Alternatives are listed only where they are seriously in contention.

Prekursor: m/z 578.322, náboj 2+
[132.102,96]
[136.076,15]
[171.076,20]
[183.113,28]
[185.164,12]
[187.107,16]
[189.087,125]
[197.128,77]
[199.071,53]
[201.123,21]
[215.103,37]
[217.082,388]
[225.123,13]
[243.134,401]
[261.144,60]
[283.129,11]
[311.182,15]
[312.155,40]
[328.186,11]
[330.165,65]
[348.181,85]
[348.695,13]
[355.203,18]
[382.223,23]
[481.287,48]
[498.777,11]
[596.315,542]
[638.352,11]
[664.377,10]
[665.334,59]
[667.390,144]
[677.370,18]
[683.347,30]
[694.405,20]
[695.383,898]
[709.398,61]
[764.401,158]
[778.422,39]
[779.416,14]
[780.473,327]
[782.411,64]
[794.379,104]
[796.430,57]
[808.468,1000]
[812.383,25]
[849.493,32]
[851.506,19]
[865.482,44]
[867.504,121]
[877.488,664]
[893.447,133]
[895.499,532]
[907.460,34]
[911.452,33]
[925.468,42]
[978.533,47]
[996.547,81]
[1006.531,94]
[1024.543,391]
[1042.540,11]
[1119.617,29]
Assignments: 132.102 y1 +L | 261.144 y2 +E | 348.181 y3 +S | 311.182 b3 +GPR | 382.223 b4 +A | 481.287 b5 +V | 596.315 b6 +D | 695.383 b7 +V | 808.468 b8 +L | 895.499 b9 +S | 1024.543 b10 +E | 243.134 y2-H2O | 330.165 y3-H2O | 677.370 b7-H2O | 877.488 b9-H2O | 1006.531 b10-H2O | 667.390 a7 | 780.473 a8 | 867.504 a9 | 996.547 a10 | 183.113 internal LS-H2O | 187.107 internal VD-CO | 189.087 internal SE-CO | 199.071 internal SE-H2O | 201.123 internal LS | 215.103 internal VD | 217.082 internal SE | 328.186 internal DVL
Rank 1: GPRAVDVLSEL, probability 0.99
Molecular formula: C50H86N14O17
Monoisotopic mass: 1154.6295 Da
Matched intensity: 83%
Backbone bonds with an ion: 8 of 10
Protein match: Pyruvate dehydrogenase phosphatase regulatory subunit, mitochondrial (PDPR, Q8NCN5)
Residues the ladder does not order: G1-R3

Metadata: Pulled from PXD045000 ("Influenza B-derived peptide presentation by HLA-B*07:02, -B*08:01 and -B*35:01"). The sample is from Homo sapiens. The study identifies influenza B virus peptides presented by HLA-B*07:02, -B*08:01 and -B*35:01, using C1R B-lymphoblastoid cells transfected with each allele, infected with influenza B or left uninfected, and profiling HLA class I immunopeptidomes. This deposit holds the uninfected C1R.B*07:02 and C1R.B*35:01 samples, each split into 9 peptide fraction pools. Recorded for this sample: strain: C1R.B*07:02; material: B-lymphoblastoid cells; genotype: transfected with HLA-B*07:02; treatment: uninfected; extract: HLA class I peptides immunopurified with W6/32 antibody; fraction: pool 6. The peptides under study were measured in the absence of a protease digestion step. The instrument was Q Exactive.